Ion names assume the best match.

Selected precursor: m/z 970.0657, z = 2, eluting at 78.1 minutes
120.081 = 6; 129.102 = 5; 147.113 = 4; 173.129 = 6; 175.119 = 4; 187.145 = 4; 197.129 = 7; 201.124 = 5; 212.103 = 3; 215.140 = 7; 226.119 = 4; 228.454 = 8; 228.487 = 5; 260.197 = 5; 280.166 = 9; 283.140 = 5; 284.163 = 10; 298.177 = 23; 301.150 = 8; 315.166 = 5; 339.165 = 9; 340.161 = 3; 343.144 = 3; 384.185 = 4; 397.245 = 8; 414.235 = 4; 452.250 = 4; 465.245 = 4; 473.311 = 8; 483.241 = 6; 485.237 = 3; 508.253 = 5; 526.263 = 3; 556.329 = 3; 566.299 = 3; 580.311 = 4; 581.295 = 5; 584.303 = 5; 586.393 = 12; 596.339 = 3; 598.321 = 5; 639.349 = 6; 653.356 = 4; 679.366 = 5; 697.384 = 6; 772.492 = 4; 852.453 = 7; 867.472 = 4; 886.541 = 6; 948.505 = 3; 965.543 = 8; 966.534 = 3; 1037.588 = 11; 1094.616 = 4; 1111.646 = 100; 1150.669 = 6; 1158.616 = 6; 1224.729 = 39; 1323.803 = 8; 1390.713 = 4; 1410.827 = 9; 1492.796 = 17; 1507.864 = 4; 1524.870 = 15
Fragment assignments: 1111.646: y11; 1224.729: y12; 298.177: b3-18; 1524.870: y15; 586.393: y6; 1410.827: y14; 397.245: b4-18; 1323.803: y13; 301.150: internal-VNS; 473.311: y5; 215.140: b2; 197.129: b2-18; 639.349: internal-PQNSVL; 886.541: y9; 697.384: b7-18; 173.129: internal-TV-28; 315.166: internal-TVN; 283.140: internal-VNS-18; 129.102: y1-18; 260.197: y2; 201.124: internal-TV; 598.321: b6-18; 226.119: internal-PQ; 772.492: y8; 147.113: y1; 414.235: internal-NSVL; 187.145: a2; 1507.864: y15-17; 1094.616: y11-17; 526.263: internal-PQNSV; 556.329: y11^2; 340.161: internal-PQN
Top candidate: ITTVNSVLPQNSVLGGVLK, confident, 99%
Elemental formula: C86H151N23O27
Precursor mass error: +1.0 ppm
Intensity explained: 65%
Bond coverage: 12 of 18
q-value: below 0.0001
Protein match: E3 ubiquitin-protein ligase RNF169 (RNF169, Q8NCN4)
Protein positions: 570-588
Protein's organism: Homo sapiens
Residues the ladder does not order: I1-T2, T3-V4, P9-Q10, S12-V13, G15-V17

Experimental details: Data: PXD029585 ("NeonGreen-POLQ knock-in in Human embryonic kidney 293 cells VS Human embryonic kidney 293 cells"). Sample source (organism): Homo sapiens. The sample: strain: HEK-293T; material: nuclear extract; extract: mNeonGreen-Trap immunoprecipitation. Peptides were produced with trypsin as the protease. Instrument: Orbitrap Exploris 480; fragmentation: HCD.